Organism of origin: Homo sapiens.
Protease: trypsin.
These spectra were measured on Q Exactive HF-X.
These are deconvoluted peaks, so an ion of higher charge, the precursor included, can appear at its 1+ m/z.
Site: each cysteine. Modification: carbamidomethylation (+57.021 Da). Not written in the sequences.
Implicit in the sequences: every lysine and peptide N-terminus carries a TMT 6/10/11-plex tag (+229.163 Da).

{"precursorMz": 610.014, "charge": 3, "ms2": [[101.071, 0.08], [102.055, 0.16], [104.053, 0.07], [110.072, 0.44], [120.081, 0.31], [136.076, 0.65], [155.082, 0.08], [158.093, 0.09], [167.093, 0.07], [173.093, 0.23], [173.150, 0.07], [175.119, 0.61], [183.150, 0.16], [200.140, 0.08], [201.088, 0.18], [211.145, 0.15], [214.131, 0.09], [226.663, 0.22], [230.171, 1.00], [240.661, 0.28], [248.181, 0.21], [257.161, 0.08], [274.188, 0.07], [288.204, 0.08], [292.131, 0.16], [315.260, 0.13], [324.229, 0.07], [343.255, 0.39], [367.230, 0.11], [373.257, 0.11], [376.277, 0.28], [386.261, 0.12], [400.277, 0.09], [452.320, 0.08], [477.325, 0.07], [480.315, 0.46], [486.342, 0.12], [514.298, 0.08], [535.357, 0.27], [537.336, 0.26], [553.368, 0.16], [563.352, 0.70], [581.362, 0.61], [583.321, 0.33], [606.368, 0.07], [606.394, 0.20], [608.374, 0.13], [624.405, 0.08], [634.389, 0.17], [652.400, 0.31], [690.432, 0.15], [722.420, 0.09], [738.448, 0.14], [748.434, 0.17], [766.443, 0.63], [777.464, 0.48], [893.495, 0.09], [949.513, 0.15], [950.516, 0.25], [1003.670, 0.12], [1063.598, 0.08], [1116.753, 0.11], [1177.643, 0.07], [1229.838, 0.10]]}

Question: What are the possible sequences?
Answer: LHTANLGDSGFLVVR 99%

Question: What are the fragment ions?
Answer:
* 110.072 = Imm-H
* 120.081 = Imm-F
* 155.082 = TA-H2O internal
* 158.093 = y1-NH3
* 173.093 = TA internal
* 175.119 = y1
* 230.171 = tag ion
* 240.661 = b2^2
* 257.161 = y2-NH3
* 274.188 = y2
* 292.131 = SGF internal
* 315.260 = a1
* 343.255 = b1
* 373.257 = y3
* 452.320 = a2
* 480.315 = b2
* 486.342 = y4
* 553.368 = a3
* 563.352 = b3-H2O
* 581.362 = b3
* 624.405 = a4
* 634.389 = b4-H2O
* 652.400 = b4
* 690.432 = y6
* 738.448 = a5
* 748.434 = b5-H2O
* 766.443 = b5
* 777.464 = y7
* 949.513 = y9

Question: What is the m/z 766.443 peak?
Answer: Ion b5 is the peak at m/z 766.443: the first 5 residues (LHTAN), charge 1+.

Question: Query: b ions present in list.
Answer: b1, b2, b3, b4 and b5.

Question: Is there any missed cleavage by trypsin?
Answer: Zero missed sites.